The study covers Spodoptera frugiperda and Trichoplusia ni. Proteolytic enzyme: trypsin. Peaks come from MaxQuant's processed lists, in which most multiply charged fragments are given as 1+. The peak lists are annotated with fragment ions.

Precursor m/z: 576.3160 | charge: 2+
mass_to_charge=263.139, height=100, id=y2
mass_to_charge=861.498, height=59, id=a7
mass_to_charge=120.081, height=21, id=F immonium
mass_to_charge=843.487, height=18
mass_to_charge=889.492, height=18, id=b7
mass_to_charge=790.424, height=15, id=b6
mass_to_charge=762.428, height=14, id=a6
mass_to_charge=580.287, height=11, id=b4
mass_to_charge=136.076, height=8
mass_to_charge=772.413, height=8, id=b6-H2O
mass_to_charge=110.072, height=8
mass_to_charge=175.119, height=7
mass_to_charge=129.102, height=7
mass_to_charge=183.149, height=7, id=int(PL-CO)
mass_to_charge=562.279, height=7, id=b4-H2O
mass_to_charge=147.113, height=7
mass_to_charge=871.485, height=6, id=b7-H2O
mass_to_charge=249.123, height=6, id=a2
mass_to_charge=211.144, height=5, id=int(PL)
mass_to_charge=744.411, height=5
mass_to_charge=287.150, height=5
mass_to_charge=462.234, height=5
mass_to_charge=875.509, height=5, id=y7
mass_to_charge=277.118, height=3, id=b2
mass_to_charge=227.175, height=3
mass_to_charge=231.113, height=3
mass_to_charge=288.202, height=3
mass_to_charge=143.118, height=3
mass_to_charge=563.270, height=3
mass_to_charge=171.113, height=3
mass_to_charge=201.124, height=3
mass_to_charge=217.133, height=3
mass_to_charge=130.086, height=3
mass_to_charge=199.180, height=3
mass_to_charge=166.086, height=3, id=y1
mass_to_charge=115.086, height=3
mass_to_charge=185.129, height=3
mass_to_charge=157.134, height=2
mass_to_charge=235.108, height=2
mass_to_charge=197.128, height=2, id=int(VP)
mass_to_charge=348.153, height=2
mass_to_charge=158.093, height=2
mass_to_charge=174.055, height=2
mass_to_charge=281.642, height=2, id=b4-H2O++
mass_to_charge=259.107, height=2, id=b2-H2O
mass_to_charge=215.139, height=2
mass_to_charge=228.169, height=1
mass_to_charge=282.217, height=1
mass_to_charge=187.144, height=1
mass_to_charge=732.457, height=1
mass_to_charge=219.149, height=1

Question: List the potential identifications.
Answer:
- EFFRPLVPF 0.99

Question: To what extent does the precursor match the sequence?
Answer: The m/z should be 576.3160 in theory, so the error is -0.1 ppm.

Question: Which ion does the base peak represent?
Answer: mz=263.139; ion=y2; description=the last 2 residues (PF), charge 1+